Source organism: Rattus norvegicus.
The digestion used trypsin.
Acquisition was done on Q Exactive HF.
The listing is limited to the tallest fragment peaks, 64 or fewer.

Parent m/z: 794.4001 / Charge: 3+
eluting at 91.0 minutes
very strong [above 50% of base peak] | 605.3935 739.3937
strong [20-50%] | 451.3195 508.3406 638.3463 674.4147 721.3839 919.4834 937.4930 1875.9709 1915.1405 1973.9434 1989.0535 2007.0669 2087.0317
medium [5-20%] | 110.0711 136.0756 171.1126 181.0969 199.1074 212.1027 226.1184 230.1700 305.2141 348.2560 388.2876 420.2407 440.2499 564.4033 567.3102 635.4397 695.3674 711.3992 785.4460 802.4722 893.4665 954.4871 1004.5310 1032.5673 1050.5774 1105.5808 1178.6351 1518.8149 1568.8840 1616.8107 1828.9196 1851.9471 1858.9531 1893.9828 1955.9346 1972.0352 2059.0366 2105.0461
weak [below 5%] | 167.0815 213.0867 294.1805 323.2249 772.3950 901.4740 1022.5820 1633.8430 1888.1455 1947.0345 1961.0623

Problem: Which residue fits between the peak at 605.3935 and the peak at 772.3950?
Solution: Here the gap is 167.0015, a match for serine (S) with phosphorylation with its residue mass of 166.9984.

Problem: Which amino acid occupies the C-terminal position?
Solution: K, that is, lysine.

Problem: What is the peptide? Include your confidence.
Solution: (+304.21)-DFATPTLQTSDQS(+79.97)PGK(+304.21)
ID confidence: very strong

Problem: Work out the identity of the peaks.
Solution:
451.32	y1
508.34	y2
605.39	y3
772.40	y4
420.24	b1
567.31	b2
638.35	b3
739.39	b4
937.49	b6
1050.58	b7
1178.64	b8
674.41	y4-H3PO4
802.47	y5-H3PO4
1004.53	y7-H3PO4
1105.58	y8-H3PO4
721.38	b4-H2O
919.48	b6-H2O
1032.57	b7-H2O
711.40	a4
1022.58	a7
171.11	internal TP-CO
181.10	internal TP-H2O
199.11	internal TP
440.25	internal PTLQ
305.21	cleaved tag

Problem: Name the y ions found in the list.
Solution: y1, y2, y3 and y4.

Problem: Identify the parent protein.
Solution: Ring finger protein 213 (Rnf213, A0A8I6AKP6), residues 2232 to 2247 (shared; other genes: 1).

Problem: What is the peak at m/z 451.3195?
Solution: m/z 451.3195 is due to y1, that is, the last residue (K), charge 1+.